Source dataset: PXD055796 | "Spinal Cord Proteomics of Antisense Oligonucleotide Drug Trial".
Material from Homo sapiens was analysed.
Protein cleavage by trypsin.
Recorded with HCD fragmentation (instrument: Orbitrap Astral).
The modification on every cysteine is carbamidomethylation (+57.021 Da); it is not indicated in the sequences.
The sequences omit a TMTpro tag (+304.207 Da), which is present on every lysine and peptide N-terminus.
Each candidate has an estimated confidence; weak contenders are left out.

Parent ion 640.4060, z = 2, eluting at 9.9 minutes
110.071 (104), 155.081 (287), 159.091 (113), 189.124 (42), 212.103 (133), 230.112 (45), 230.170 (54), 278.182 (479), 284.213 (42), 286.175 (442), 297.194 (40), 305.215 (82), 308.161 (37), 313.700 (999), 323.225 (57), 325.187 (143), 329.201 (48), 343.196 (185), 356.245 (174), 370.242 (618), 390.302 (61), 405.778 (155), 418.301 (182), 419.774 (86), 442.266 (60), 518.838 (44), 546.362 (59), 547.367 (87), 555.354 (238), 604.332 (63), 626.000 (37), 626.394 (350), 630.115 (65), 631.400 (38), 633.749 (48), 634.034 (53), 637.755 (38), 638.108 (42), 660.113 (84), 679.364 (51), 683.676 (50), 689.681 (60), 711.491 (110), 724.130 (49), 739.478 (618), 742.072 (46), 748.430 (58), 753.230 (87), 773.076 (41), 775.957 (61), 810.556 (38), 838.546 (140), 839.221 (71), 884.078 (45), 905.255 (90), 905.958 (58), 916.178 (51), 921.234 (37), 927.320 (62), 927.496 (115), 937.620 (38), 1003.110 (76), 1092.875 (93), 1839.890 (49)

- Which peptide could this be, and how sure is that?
  LHALVVGPGL
Match confidence: 0.99

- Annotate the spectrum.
  739.48 b(4) | 286.18 y(3) | 626.39 b(3) | 555.35 b(2) | 343.20 y(4) | 418.30 b(1) | 325.19 y(4)-H2O | 838.55 b(5) | 212.10 int. GPG | 110.07 immonium H | 419.77 b(5)^2+ | 305.22 intact tag | 390.30 a(1) | 442.27 y(5) | 189.12 y(2) | 810.56 a(5) | 631.40 parent-H2O^2+ | 937.62 b(6)